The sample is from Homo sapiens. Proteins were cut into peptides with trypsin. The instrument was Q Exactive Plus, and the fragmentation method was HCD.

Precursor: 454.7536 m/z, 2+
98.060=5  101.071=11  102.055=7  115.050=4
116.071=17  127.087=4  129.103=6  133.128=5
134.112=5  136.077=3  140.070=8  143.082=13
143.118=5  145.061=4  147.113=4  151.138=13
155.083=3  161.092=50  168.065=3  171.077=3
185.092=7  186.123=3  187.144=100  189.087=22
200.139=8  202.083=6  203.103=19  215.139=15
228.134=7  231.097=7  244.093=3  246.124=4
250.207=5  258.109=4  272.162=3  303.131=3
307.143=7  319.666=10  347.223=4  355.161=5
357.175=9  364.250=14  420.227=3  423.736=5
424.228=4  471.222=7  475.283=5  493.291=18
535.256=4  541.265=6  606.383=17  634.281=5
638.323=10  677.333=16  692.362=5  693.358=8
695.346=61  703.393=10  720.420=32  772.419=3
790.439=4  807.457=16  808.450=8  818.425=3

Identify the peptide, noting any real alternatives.
TSNLENVK(+4.03) [near certain]

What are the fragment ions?
102.055 [imm E], 133.128 [y1-H2O], 134.112 [y1-NH3], 151.138 [y1], 161.092 [a2], 171.077 [b2-H2O], 189.087 [b2], 250.207 [y2], 303.131 [b3], 347.223 [y3-NH3], 357.175 [internal NLE], 364.250 [y3], 471.222 [internal NLEN], 475.283 [y4-H2O], 493.291 [y4], 606.383 [y5], 703.393 [y6-NH3], 720.420 [y6], 807.457 [y7]

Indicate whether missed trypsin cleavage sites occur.
None were missed.

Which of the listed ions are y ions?
y1, y2, y3, y4, y5, y6 and y7.

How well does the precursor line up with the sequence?
Theoretical m/z 454.7529; mass error +1.5 ppm.